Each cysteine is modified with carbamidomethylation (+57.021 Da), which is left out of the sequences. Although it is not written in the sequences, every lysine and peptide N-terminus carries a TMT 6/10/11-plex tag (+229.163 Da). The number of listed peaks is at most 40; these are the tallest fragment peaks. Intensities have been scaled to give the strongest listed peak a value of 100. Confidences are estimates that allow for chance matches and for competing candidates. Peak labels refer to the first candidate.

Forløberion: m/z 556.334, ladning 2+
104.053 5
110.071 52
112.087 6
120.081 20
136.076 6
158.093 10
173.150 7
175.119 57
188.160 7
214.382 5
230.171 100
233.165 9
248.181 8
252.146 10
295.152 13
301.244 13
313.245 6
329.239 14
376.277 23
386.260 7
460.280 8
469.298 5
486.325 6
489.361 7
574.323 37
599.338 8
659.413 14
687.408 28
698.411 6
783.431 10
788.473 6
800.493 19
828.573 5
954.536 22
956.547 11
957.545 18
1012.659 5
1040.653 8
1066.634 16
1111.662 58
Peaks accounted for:
| m/z | ion |
|---|---|
| 175.119 | y1 +R |
| 783.431 | y6 |
| 329.239 | b1 +V |
| 460.280 | b2 +M |
| 574.323 | b3 +N |
| 687.408 | b4 +I |
| 800.493 | b5 +L |
| 158.093 | y1-NH3 |
| 295.152 | y2-NH3 |
| 301.244 | a1 |
| 659.413 | a4 |
| 1111.662 | p |
| 104.053 | imm(M) |
| 110.071 | imm(H) |
| 112.087 | imm(R-NH3) |
| 230.171 | whole tag |
Proposed peptide: VMNILHR 0.98
Elemental formula: C46[13C]4H87N14[15N]O11S | Calculated mass: 1110.6535 Da | Bond coverage: 6 of 6 | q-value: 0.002 | Source protein: NADH-ubiquinone oxidoreductase 75 kDa subunit, mitochondrial (NDUFS1, P28331) | Taxon: Homo sapiens | Measured neutral mass: 1110.653 Da | Stretches of unproven order: none

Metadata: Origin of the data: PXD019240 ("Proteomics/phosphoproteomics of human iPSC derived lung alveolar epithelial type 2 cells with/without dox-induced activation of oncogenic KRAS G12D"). This sample is of Homo sapiens origin. Sample details: strain: iPSC line with NKX2-1 GFP and SFTPC tdTomato reporters; material: iPSC-derived alveolar epithelial type 2 cells; genotype: doxycycline-inducible KRAS G12D in AAVS1; extract: whole proteome; tmt mix: doxycycline vs vehicle. For digestion, trypsin was used. Acquired on Q Exactive HF-X. Where isotope peaks gave a fragment's charge, it was converted to its singly charged m/z.